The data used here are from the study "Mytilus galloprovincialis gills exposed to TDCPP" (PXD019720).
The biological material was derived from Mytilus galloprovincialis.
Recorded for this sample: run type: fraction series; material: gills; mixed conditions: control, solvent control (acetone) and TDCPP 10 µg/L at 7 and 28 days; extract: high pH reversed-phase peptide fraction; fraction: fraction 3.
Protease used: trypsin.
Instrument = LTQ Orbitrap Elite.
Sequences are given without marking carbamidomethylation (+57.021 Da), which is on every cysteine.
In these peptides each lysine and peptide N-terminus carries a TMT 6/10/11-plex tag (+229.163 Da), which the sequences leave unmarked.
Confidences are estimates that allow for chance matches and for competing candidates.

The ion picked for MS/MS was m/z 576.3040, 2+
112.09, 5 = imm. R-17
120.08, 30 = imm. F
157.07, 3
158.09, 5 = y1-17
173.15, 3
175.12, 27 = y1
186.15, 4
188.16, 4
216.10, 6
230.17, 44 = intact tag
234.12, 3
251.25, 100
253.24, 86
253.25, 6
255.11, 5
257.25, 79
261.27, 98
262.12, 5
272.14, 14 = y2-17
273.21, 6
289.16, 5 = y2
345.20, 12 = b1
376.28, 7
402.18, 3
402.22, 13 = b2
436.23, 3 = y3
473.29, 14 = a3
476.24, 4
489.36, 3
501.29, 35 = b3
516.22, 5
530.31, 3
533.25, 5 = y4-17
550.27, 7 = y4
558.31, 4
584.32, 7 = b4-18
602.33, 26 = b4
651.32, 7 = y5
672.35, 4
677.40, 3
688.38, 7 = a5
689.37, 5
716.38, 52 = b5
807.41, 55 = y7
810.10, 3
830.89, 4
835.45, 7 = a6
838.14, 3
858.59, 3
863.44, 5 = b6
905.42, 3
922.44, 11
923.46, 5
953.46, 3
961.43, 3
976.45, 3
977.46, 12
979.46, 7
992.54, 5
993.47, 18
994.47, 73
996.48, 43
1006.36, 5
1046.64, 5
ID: DGVTNFNR
ID confidence: confident, 99%
Modifications: only the fixed ones | Chemical formula: C46[13C]4H79N14[15N]O16 | Intensity explained: 37% | Bond coverage: 7 of 7 | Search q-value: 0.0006 | Protein: Thymosin beta (MGAL_10B004180, A0A8B6DFA7) | Residues: 206-213 | Observed mass: 1150.593 Da